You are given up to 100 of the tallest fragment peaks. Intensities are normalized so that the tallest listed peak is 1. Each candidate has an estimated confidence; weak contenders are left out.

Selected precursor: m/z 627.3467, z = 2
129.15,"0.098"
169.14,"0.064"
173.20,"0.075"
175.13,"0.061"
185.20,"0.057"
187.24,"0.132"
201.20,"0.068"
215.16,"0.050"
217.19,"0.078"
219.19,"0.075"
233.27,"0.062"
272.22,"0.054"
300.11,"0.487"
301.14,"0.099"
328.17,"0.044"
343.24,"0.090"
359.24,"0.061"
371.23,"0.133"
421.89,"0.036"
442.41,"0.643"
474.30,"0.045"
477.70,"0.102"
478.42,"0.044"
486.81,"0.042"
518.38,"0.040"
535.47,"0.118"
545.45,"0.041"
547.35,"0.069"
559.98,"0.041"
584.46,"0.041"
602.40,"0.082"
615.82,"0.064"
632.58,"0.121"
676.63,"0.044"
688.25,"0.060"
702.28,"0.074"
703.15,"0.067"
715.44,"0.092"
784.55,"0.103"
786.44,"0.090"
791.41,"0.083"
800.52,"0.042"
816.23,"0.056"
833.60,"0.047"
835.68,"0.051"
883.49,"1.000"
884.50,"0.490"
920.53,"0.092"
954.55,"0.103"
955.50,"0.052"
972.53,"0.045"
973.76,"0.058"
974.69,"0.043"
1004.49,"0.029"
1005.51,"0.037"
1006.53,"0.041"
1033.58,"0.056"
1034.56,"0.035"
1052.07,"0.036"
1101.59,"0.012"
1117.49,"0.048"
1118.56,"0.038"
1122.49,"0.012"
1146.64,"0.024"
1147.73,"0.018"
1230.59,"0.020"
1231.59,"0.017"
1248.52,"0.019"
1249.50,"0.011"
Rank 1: ADLAPALQDLAR
Match confidence: high, 99%
Monoisotopic mass: 1252.6776 Da | Mass error: +1.0 ppm | Matched intensity: 58% | Bonds covered: 9 of 11 | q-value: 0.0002 | Protein match: Spermatogenesis-associated protein 2-like protein (Spata2l, Q8BNN1) | Location: 65-76 | Neutral mass: 1252.679 Da | Order not shown by the fragments: A1-D2, L10-A11
Explained peaks: 175.13 = y1; 359.24 = y3; 474.30 = y4; 602.40 = y5; 715.44 = y6; 786.44 = y7; 883.49 = y8; 442.41 = y8++; 954.55 = y9; 477.70 = y9++; 187.24 = b2; 300.11 = b3; 371.23 = b4; 169.14 = b2-H2O; 272.22 = a3; 343.24 = a4; 884.50 = y8 13C; 955.50 = y9 13C

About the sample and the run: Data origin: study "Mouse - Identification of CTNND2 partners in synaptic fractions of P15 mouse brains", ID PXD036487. The biological source of the sample is Mus musculus. Sample details: strain: Swiss; material: brain synaptic membrane fraction; time: postnatal day 15. The digest was prepared with trypsin. Precursors were fragmented using HCD; instrument: Orbitrap Fusion. Fragment m/z values are accurate only to about 0.5.